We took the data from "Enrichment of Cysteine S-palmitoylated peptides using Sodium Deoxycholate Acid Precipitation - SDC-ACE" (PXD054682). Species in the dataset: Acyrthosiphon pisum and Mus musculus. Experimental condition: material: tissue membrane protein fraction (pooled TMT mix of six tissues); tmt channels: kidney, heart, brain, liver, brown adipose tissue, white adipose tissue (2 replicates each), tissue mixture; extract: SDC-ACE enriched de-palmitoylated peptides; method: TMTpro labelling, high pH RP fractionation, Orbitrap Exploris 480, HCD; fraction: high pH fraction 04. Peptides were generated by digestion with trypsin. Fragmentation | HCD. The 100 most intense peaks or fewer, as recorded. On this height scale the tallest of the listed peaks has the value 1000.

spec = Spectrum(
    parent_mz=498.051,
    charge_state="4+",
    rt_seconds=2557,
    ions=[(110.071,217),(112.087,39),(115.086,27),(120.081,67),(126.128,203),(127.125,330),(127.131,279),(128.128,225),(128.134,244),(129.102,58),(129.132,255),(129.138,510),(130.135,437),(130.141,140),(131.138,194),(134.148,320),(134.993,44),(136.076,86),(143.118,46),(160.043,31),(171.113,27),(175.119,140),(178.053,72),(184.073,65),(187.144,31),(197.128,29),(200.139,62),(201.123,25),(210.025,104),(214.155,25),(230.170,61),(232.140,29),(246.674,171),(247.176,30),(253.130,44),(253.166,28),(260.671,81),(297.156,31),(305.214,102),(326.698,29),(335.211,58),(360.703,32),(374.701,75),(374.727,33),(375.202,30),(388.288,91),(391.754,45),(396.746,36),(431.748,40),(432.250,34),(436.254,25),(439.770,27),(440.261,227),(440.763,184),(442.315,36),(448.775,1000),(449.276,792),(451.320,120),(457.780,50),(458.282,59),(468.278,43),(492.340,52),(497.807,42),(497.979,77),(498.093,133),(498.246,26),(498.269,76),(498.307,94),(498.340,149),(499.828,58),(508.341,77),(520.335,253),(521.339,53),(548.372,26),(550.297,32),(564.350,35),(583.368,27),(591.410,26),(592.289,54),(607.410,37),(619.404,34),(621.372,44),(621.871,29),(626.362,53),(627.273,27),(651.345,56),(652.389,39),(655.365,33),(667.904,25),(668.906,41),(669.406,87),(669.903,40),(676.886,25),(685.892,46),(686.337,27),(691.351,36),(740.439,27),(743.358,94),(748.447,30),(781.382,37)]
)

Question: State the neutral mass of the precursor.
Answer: Neutral mass = 4 × (m/z − 1.00728) = 1988.175 Da.

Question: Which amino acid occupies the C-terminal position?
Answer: K = lysine.

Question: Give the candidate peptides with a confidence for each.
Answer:
* IRLHVENEDK(tmtpro)K(tmtpro), confident

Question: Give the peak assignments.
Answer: 129.14 -> reporter ion, 130.14 -> reporter ion, 127.13 -> reporter ion, 134.15 -> reporter ion, 127.13 -> reporter ion, 129.13 -> reporter ion, 520.34 -> b4, 128.13 -> reporter ion, 128.13 -> reporter ion, 110.07 -> imm H, 126.13 -> reporter ion, 131.14 -> reporter ion, 130.14 -> reporter ion, 451.32 -> y1, 305.21 -> intact tag, 260.67 -> b4^2+, 499.83 -> y3^2+, 521.34 -> b4 13C, 492.34 -> a4, 685.89 -> y6^2+, 621.37 -> y5^2+, 431.75 -> b7^2+, 112.09 -> imm R-NH3, 442.32 -> y2^2+, 564.35 -> y4^2+, 619.40 -> b5, 432.25 -> b7^2+ 13C, 374.73 -> b6^2+, 748.45 -> b6, 621.87 -> y5^2+ 13C, 253.17 -> b2-NH3, 591.41 -> a5, 676.89 -> y6-H2O^2+